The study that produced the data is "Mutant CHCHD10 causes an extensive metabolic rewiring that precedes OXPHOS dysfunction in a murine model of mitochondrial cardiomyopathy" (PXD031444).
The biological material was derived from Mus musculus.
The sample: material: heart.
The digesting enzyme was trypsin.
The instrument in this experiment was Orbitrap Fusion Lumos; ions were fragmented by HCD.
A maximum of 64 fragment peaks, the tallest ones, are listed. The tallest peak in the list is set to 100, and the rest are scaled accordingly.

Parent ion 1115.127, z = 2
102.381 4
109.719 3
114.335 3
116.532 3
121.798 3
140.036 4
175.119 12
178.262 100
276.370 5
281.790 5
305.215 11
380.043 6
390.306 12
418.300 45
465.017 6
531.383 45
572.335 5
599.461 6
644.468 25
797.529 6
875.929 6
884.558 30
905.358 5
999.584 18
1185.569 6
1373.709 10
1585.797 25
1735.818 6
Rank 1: [TMTpro]-LILPDC[Carbamidomethyl]VDDSVSPIILR (confidence 99%)
Modified residues: a TMTpro tag on the N-terminus and carbamidomethylation on C6; Theoretical neutral mass: 2228.2411 Da; Share of listed intensity explained: 57%; Precursor neutral mass: 2228.239 Da; Residues the ladder does not order: P4-D5, C6-D8, V11-L16
Labelled peaks: 175.119: y1; 797.529: y7; 884.558: y8; 999.584: y9; 1373.709: y12; 1585.797: y14; 418.300: b1; 531.383: b2; 644.468: b3; 390.306: a1; 305.215: whole tag